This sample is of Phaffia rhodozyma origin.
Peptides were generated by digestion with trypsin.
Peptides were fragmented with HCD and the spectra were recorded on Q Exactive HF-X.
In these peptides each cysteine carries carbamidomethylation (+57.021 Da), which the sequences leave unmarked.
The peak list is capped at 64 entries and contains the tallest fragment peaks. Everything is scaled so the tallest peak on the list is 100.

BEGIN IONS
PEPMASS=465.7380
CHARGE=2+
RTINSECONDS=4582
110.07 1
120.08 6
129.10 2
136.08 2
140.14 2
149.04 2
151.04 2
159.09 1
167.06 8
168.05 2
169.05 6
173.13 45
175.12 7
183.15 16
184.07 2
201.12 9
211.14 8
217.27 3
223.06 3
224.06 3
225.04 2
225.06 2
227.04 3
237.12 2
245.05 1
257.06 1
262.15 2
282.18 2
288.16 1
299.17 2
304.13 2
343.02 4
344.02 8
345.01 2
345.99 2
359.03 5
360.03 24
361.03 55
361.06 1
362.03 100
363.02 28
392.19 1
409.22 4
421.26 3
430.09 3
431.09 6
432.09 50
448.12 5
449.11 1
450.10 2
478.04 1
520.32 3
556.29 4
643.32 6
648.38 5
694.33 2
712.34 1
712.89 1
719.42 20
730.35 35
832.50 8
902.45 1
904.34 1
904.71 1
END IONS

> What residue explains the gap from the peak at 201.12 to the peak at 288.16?
A gap of 87.04 fits serine (S), residue mass 87.03.

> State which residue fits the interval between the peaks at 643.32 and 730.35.
The separation is 87.03, consistent with serine (S) at residue mass 87.03.

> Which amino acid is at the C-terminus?
Arginine, symbol R.

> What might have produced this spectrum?
1. SLSSFFSR	0.99

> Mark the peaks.
ion	m/z
y1 +R	175.12
y2 +S	262.15
y3 +F	409.22
y4 +F	556.29
y5 +S	643.32
y6 +S	730.35
b2 +SL	201.12
b3 +S	288.16
y3-NH3	392.19
y6-H2O	712.34
a2	173.13
F immonium	120.08

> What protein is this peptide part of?
SMI1/KNR4 like domain (A0A0F7SNC0), residues 656 to 663 (not unique: other genes encoding it, 1).